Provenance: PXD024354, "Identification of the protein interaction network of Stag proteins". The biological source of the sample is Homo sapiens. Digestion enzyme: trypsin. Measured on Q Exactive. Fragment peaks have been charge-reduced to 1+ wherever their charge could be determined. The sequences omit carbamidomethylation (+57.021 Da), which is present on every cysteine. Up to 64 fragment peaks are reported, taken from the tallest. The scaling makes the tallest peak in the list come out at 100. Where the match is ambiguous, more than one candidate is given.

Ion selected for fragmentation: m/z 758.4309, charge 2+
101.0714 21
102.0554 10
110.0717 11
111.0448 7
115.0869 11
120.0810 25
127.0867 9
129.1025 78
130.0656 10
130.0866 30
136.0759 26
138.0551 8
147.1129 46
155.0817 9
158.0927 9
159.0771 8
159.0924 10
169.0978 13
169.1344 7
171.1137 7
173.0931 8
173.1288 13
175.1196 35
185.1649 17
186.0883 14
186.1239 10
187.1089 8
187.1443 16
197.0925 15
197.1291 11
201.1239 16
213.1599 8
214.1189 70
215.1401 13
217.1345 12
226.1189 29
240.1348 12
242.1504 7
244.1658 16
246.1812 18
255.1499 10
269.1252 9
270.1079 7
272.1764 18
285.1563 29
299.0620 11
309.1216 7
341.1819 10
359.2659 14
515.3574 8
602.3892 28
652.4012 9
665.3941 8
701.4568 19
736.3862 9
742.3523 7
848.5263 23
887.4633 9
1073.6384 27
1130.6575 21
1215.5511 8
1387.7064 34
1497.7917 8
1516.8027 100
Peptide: VNATGPQFVSGVIVK
Est. probability: 99%
Alternative assignments: none found
Mass error: +1.0 ppm; Cleavages seen: 11 of 14; Protein: La-related protein 7 (LARP7, Q4G0J3); Location: 444-458; Measured neutral mass: 1514.847 Da
Labelled peaks:
m/z 101.0714: immonium Q
m/z 120.0810: immonium F
m/z 129.1025: y1-H2O
m/z 130.0866: y1-NH3
m/z 147.1129: y1
m/z 186.1239: a2
m/z 197.0925: b2-NH3
m/z 214.1189: b2
m/z 246.1812: y2
m/z 285.1563: b3
m/z 359.2659: y3
m/z 515.3574: y5
m/z 602.3892: y6
m/z 701.4568: y7
m/z 848.5263: y8
m/z 1073.6384: y10
m/z 1130.6575: y11